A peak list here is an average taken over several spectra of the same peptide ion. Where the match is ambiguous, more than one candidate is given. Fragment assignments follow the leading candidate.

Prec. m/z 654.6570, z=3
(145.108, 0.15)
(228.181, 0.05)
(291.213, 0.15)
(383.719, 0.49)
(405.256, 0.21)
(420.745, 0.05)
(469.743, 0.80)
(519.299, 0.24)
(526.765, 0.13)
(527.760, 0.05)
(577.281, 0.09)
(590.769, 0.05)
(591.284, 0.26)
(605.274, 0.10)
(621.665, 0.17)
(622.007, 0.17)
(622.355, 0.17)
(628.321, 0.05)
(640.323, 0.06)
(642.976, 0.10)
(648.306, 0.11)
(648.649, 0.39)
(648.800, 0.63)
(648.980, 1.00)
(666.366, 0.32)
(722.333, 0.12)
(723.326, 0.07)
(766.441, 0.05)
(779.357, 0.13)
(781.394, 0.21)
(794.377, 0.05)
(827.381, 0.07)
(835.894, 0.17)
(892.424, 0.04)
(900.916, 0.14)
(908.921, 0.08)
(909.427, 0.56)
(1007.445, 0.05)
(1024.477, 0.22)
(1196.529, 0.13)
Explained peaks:
tag ion: 145.108
y1: 291.213
b4²⁺: 383.719
y2: 405.256
b6²⁺: 469.743
y3: 519.299
b7²⁺: 526.765
b8²⁺: 591.284
prec-H2O³⁺: 648.649
b9²⁺: 648.800
prec-NH3³⁺: 648.980
y4: 666.366
b10²⁺: 722.333
b11²⁺: 779.357
y5: 781.394
y12²⁺: 835.894
y6-H2O: 892.424
y7-NH3: 1007.445
y7: 1024.477
y9: 1196.529
Peptide call: [+144.1021]-FSK[+144.1021]DGDNEDFNNK[+144.1021] (99%)
Mods: an iTRAQ 4-plex tag on the N-terminus, an iTRAQ 4-plex tag on K3 and an iTRAQ 4-plex tag on K13
Elemental formula: C76[13C]9H128N21[15N]3O29
Share of listed intensity explained: 72%
Bonds covered: 9 of 12
Order not fixed by the main ion series: S2-D4, G5-D6

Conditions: Sampled organism(s): Plasmodium falciparum. Method used for fragmentation: HCD.